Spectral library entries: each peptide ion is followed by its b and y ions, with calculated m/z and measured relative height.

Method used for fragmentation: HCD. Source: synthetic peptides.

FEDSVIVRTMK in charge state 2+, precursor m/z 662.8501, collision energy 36
- 147.1128;13 <y1>
- 277.1183;58 <b2>
- 278.1533;4 <y2>
- 374.2309;4 <y6(2+)>
- 379.2010;7 <y3>
- 392.1452;29 <b3>
- 423.7651;2 <y7(2+)>
- 467.2811;6 <y8(2+)>
- 479.1772;10 <b4>
- 524.7946;5 <y9(2+)>
- 535.3021;25 <y4>
- 578.2457;3 <b5>
- 589.3159;3 <y10(2+)>
- 634.3705;50 <y5>
- 747.4545;100 <y6>
- 846.5229;38 <y7>
- 933.5550;62 <y8>
- 946.4993;4 <b8>
- 1047.5470;2 <b9>
- 1048.5819;96 <y9>
- 1177.6245;18 <y10>

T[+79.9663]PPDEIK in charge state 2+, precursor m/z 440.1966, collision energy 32
- 147.1128;12 <y1>
- 260.1969;15 <y2>
- 301.1632;4 <y5(2+)>
- 349.6896;41 <y6(2+)>
- 389.2395;6 <y3>
- 504.2664;7 <y4>
- 601.3192;100 <y5>
- 698.3719;41 <y6>

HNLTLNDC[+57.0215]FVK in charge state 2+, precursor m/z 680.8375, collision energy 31
- 147.1128;26 <y1>
- 246.1812;20 <y2>
- 252.1091;100 <b2>
- 347.1876;36 <b6(2+)>
- 365.1932;23 <b3>
- 393.2496;10 <y3>
- 404.7010;10 <b7(2+)>
- 466.2408;11 <b4>
- 484.7164;2 <b8(2+)>
- 553.2803;35 <y4>
- 579.3250;13 <b5>
- 668.3073;12 <y5>
- 693.3679;8 <b6>
- 782.3502;19 <y6>
- 808.3948;20 <b7>
- 895.4342;24 <y7>
- 968.4254;21 <b8>
- 996.4819;51 <y8>
- 1109.5659;60 <y9>
- 1115.4939;20 <b9>
- 1214.5623;8 <b10>
- 1223.6089;58 <y10>

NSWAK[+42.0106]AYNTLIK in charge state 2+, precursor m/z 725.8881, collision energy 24
- 147.1128;15 <y1>
- 202.0822;14 <b2>
- 260.1969;11 <y2>
- 373.2809;5 <y3>
- 388.1616;43 <b3>
- 459.1987;22 <b4>
- 474.3286;7 <y4>
- 496.7924;8 <y8(2+)>
- 532.3110;7 <y9(2+)>
- 588.3715;17 <y5>
- 625.3506;82 <y10(2+)>
- 629.3042;15 <b5>
- 668.8666;10 <y11(2+)>
- 700.3413;9 <b6>
- 751.4349;44 <y6>
- 822.4720;88 <y7>
- 863.4046;4 <b7>
- 977.4476;2 <b8>
- 992.5775;74 <y8>
- 1063.6146;100 <y9>
- 1078.4952;4 <b9>
- 1191.5793;2 <b10>
- 1249.6940;18 <y10>
- 1304.6633;3 <b11>

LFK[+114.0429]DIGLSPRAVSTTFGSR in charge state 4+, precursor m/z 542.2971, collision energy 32
- 175.1190;13 <y1>
- 233.6241;15 <y4(2+)>
- 261.1598;15 <b2>
- 262.1510;7 <y2>
- 319.1725;75 <y3>
- 466.2408;100 <y4>
- 494.7767;2 <b8(2+)>
- 503.2976;17 <b3>
- 567.2885;33 <y5>
- 589.8174;40 <y11(2+)>
- 618.3246;19 <b4>
- 621.3537;2 <b10(2+)>
- 633.3335;71 <y12(2+)>
- 636.0095;5 <y17(3+)>
- 656.8723;3 <b11(2+)>
- 668.3362;5 <y6>
- 689.8755;21 <y13(2+)>
- 706.4064;5 <b12(2+)>
- 718.3862;54 <y14(2+)>
- 731.4086;12 <b5>
- 749.9225;6 <b13(2+)>
- 755.3682;6 <y7>
- 774.9283;7 <y15(2+)>
- 788.4301;21 <b6>
- 800.4463;6 <b14(2+)>
- 832.4418;11 <y16(2+)>
- 901.5142;8 <b7>
- 925.4738;5 <y9>
- 988.5462;3 <b8>

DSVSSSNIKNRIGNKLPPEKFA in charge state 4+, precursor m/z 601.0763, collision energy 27
- 203.0663;20 <b2>
- 237.1234;5 <y2>
- 302.1347;3 <b3>
- 344.6869;40 <y6(2+)>
- 365.2183;2 <y3>
- 389.1667;3 <b4>
- 401.2289;2 <y7(2+)>
- 495.2842;3 <y13(3+)>
- 534.2849;2 <b15(3+)>
- 550.8086;12 <y10(2+)>
- 571.9796;15 <b16(3+)>
- 591.3137;12 <y5>
- 604.3305;4 <b17(3+)>
- 642.7021;10 <y17(3+)>
- 671.7128;26 <y18(3+)>
- 688.3665;62 <y6>
- 700.7235;100 <y19(3+)>
- 722.3940;4 <b20(3+)>
- 733.7463;41 <y20(3+)>
- 800.9237;16 <b15(2+)>
- 857.4658;14 <b16(2+)>

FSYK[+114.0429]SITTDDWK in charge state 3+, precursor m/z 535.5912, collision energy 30
- 147.1128;9 <y1>
- 235.1077;25 <b2>
- 320.6581;2 <b4(2+)>
- 332.6505;4 <y5(2+)>
- 333.1921;57 <y2>
- 364.1741;3 <b5(2+)>
- 383.1743;5 <y6(2+)>
- 420.7162;1 <b6(2+)>
- 439.7163;1 <y7(2+)>
- 448.2191;15 <y3>
- 471.2400;4 <b7(2+)>
- 563.2460;25 <y4>
- 604.3013;9 <y9(2+)>
- 640.3090;8 <b4>
- 664.2937;56 <y5>
- 685.8329;11 <y10(2+)>
- 727.3409;15 <b5>
- 765.3414;100 <y6>
- 840.4250;6 <b6>
- 878.4254;9 <y7>
- 965.4575;19 <y8>
- 1207.5953;1 <y9>

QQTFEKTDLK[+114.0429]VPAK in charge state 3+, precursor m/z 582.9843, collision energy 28
- 147.1128;24 <y1>
- 218.1499;11 <y2>
- 257.1244;10 <b2>
- 315.2027;82 <y3>
- 328.7081;3 <y5(2+)>
- 385.2502;11 <y6(2+)>
- 414.2711;38 <y4>
- 493.2875;6 <y8(2+)>
- 505.2405;3 <b4>
- 557.3350;24 <y9(2+)>
- 621.8563;34 <y10(2+)>
- 656.4090;35 <y5>
- 695.3904;50 <y11(2+)>
- 745.9143;100 <y12(2+)>
- 769.4930;19 <y6>
- 800.9201;5 <b13(2+)>
- 809.9436;10 <y13(2+)>
- 884.5200;21 <y7>
- 985.5677;21 <y8>
- 1091.5367;9 <b9>
- 1113.6626;3 <y9>
- 1242.7052;2 <y10>

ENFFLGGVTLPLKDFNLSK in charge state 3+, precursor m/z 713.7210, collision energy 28
- 147.1128;3 <y1>
- 234.1448;4 <y2>
- 244.0928;18 <b2>
- 391.1612;9 <b3>
- 531.3031;6 <y9(2+)>
- 538.2296;3 <b4>
- 587.8452;3 <y10(2+)>
- 608.3402;4 <y5>
- 638.3690;6 <y11(2+)>
- 651.3137;2 <b5>
- 687.9032;3 <y12(2+)>
- 716.4139;13 <y13(2+)>
- 723.3672;2 <y6>
- 744.9247;100 <y14(2+)>
- 801.4667;61 <y15(2+)>
- 851.4622;2 <y7>
- 875.0009;34 <y16(2+)>
- 948.5351;17 <y17(2+)>
- 1061.5990;22 <y9>
- 1174.6830;3 <y10>
- 1275.7307;4 <y11>

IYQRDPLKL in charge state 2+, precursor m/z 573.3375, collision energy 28
- 132.1019;2 <y1>
- 260.1969;35 <y2>
- 277.1547;7 <b2>
- 338.6743;1 <b5(2+)>
- 373.2809;1 <y3>
- 387.2007;4 <b6(2+)>
- 435.2638;2 <y7(2+)>
- 470.3337;41 <y4>
- 507.7902;9 <b8(2+)>
- 516.7955;30 <y8(2+)>
- 561.3143;3 <b4>
- 585.3607;1 <y5>
- 676.3413;75 <b5>
- 741.4617;3 <y6>
- 773.3940;11 <b6>
- 869.5203;17 <y7>
- 886.4781;100 <b7>
- 1014.5731;3 <b8>
- 1032.5836;9 <y8>